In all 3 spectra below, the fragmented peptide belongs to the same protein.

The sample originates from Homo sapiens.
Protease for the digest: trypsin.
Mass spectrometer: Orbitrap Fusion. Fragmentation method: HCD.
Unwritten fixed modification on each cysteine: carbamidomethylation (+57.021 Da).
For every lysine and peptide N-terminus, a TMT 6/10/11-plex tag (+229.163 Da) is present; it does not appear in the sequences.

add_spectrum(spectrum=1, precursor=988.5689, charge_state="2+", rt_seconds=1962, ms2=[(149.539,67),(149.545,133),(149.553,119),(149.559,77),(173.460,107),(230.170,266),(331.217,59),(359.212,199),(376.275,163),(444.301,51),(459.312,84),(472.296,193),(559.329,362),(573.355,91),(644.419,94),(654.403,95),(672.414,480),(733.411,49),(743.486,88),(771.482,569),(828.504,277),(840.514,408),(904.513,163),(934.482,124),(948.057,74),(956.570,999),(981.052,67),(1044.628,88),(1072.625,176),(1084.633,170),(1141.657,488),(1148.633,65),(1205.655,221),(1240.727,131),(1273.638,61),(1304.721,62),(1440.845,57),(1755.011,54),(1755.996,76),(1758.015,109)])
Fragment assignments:
- precursor-CH4SO++, 956.57
- b5, 771.48
- y9-CH4SO, 1141.66
- b4, 672.41
- y6-CH4SO, 840.51
- b3, 559.33
- b6, 828.50
- intact tag, 230.17
- y9, 1205.66
- b1, 359.21
- b2, 472.30
- b8, 1072.63
- y8-CH4SO, 1084.63
- y6, 904.51
- y1, 376.28
- y10-CH4SO, 1240.73
- b4-H2O, 654.40
- a4, 644.42
- y3-CH4SO, 573.36
- a5, 743.49
- a8, 1044.63
- y2-CH4SO, 459.31
- y8, 1148.63
- y10, 1304.72
- a1, 331.22
- y12-CH4SO, 1440.85
- a2, 444.30
- y4-NH3, 733.41
Peptide candidates: {"ELSLVGPFPGLNM[Oxidation]K": "99%"}

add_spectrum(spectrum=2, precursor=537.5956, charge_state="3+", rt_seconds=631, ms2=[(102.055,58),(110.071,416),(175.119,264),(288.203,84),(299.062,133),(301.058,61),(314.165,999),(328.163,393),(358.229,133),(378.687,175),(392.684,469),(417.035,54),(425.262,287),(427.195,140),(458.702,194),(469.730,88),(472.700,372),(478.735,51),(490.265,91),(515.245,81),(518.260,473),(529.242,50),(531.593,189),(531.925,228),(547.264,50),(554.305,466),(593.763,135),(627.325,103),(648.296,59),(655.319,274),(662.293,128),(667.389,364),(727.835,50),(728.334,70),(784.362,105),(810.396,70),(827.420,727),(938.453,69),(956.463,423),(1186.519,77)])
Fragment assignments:
- y6, 827.42
- b2, 518.26
- b4++, 392.68
- y4, 554.31
- y7, 956.46
- immonium H, 110.07
- b3++, 328.16
- b5++, 472.70
- y5, 667.39
- y3, 425.26
- b3, 655.32
- y1, 175.12
- precursor-NH3+++, 531.93
- precursor-H2O+++, 531.59
- b7++, 593.76
- b1, 358.23
- b8++, 662.29
- b4, 784.36
- a3, 627.33
- a2, 490.27
- y7-H2O++, 469.73
- y2, 288.20
- b7, 1186.52
- y6-NH3, 810.40
- y7-H2O, 938.45
- immonium E, 102.06
- y7++, 478.74
- b6++, 529.24
- y8++, 547.26
Peptide candidates: {"QCHECIEHIR": "99%"}

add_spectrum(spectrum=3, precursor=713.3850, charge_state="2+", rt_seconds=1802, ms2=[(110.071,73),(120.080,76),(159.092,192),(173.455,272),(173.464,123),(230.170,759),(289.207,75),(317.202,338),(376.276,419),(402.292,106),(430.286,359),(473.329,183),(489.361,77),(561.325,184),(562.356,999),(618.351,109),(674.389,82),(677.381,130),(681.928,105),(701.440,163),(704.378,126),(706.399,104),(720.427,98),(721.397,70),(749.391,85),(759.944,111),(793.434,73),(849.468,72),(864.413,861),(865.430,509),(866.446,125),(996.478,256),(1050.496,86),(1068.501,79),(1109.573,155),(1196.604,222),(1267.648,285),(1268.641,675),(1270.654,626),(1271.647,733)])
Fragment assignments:
- y2, 562.36
- b6, 864.41
- intact tag, 230.17
- y5, 865.43
- y1, 376.28
- b2, 430.29
- b1, 317.20
- y6, 996.48
- immonium W, 159.09
- b3, 561.33
- y7, 1109.57
- y3, 677.38
- precursor-H2O++, 704.38
- b4, 618.35
- a2, 402.29
- b7, 1050.50
- b5, 749.39
- a1, 289.21
- a5, 721.40
Peptide candidates: {"SLMGMDWK": "99%"}

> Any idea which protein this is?
Probable serine carboxypeptidase CPVL (CPVL, Q9H3G5).

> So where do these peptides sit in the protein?
ELSLVGPFPGLNMK (59-72), QCHECIEHIR (270-279), SLMGMDWK (399-406).

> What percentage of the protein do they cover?
Coverage 7% (32/476 residues).